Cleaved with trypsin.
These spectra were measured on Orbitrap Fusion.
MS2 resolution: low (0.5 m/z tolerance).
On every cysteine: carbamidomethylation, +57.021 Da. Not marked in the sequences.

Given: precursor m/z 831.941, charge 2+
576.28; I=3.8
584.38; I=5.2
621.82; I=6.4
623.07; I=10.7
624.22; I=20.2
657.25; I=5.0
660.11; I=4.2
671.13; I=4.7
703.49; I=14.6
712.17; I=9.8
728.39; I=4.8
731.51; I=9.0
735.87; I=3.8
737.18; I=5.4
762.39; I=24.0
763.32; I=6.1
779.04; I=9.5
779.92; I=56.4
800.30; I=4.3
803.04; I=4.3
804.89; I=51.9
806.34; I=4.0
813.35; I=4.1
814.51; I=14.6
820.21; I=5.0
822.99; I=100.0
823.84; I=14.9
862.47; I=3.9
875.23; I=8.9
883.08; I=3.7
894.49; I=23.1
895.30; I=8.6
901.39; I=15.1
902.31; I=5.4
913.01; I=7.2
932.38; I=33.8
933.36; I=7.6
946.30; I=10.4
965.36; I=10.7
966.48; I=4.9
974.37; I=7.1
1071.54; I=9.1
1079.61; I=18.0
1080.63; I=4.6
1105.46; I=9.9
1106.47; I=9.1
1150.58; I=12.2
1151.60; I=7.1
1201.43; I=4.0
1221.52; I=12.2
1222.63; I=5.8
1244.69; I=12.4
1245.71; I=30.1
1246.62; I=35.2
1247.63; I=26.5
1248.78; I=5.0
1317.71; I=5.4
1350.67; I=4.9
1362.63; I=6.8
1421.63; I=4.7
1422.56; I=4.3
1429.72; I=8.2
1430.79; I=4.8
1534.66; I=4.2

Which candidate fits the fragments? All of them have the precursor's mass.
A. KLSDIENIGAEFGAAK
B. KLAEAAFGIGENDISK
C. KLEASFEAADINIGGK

Answer: B
Per candidate, the matched b and y ions number 7 for A, 15 for B and 3 for C.

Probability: 0.99
Matched peaks: 576.28 is y(5) | 584.38 is b(6) | 703.49 is a(7) | 731.51 is b(7) | 762.39 is y(7) | 763.32 is y(7) M+1 | 822.99 is p-H2O++ | 875.23 is y(8) | 901.39 is b(9) | 902.31 is b(9) M+1 | 932.38 is y(9) | 933.36 is y(9) M+1 | 1079.61 is y(10) | 1080.63 is y(10) M+1 | 1150.58 is y(11) | 1151.60 is y(11) M+1 | 1201.43 is b(12) | 1221.52 is y(12) | 1222.63 is y(12) M+1 | 1350.67 is y(13) | 1421.63 is y(14) | 1422.56 is y(14) M+1 | 1429.72 is b(14) | 1430.79 is b(14) M+1 | 1534.66 is y(15)